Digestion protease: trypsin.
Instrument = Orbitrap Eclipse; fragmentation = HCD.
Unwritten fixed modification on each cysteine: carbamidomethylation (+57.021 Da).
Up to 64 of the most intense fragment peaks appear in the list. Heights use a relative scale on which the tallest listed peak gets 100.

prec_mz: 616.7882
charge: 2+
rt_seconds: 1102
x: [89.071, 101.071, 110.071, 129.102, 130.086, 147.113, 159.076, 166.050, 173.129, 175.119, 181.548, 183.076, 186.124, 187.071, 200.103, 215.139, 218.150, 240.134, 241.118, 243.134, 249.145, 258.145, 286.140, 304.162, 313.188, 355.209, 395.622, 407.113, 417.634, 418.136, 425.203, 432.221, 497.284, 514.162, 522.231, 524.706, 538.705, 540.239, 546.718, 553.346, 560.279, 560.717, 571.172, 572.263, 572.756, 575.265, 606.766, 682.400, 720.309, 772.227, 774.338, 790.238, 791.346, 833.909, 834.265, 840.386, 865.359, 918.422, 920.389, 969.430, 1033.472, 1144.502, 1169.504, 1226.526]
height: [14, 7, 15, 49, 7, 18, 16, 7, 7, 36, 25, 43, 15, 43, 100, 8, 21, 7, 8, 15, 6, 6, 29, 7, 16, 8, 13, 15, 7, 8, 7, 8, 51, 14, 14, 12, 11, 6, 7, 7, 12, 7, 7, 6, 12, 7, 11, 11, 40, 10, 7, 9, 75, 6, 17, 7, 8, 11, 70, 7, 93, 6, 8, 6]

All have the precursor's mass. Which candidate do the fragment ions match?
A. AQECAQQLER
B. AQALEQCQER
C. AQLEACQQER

Answer: C

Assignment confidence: near certain
Ion assignments:
175.119: y1
304.162: y2
432.221: y3
560.279: y4
720.309: y5
791.346: y6
920.389: y7
1033.472: y8
200.103: b2
313.188: b3
1144.502: y9-NH3
572.263: y9-H2O²⁺
572.756: y9-NH3²⁺
183.076: b2-NH3
425.203: b4-NH3
215.139: LE-CO internal
243.134: LE internal
101.071: Imm-Q
Probably mixed in: SPGTRPEDEAEGKPPQR, 3+, precursor 617.64. Ions: y4 497.284, y6 682.400, b8 840.386, b9 969.430, b11 1169.504, b12 1226.526